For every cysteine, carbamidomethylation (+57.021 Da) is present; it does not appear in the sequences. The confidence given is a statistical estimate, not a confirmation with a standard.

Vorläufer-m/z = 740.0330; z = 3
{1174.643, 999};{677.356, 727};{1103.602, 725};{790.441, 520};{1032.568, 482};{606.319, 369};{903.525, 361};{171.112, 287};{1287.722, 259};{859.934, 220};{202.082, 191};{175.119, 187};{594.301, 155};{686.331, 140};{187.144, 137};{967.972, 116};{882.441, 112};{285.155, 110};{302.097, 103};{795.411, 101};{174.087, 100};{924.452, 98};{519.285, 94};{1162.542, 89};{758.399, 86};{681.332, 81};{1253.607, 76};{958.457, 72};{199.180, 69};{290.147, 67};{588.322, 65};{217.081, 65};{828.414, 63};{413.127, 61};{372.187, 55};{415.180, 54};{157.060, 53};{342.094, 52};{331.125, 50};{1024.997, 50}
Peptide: GLNSEEDDALAAELLASTKDR
Match probability: 99%
Runners-up: none found
Modifications: none | Calculated mass: 2217.0761 Da | Error: +0.5 ppm | Share of listed intensity explained: 76% | Cleavages seen: 14 of 20 | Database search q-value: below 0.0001 | From protein: Anthranilate synthase (SMACR_08688, A0A8S8ZG58) | Organism: Sordaria macrospora | Observed mass: 2217.077 Da | Stretches of unproven order: G1-L2, E5-A9, T18-K19
Labelled peaks: 171.112 -> b2 | 174.087 -> int(NS-CO) | 175.119 -> y1 | 202.082 -> int(NS) | 217.081 -> int(SE) | 285.155 -> b3 | 290.147 -> y2 | 302.097 -> int(DDA) | 331.125 -> int(NSE) | 372.187 -> b4 | 415.180 -> int(DDAL) | 519.285 -> y4 | 606.319 -> y5 | 677.356 -> y6 | 790.441 -> y7 | 903.525 -> y8 | 958.457 -> y18-H2O^2 | 1032.568 -> y9 | 1103.602 -> y10 | 1174.643 -> y11 | 1287.722 -> y12

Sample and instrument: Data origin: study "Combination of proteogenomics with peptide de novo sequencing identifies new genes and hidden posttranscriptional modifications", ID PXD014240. Species of origin: Sordaria macrospora. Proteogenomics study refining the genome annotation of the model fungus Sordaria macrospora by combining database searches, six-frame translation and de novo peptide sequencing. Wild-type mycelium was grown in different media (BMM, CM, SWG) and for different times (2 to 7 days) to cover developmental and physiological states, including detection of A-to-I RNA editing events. Recorded for this sample: strain: R19027 (wild type); genotype: wild type; genome: PRJNA391581; material: mycelium; time: 7 days; medium: BMM liquid medium; method: trypsin digestion, pH 8. Protease: trypsin.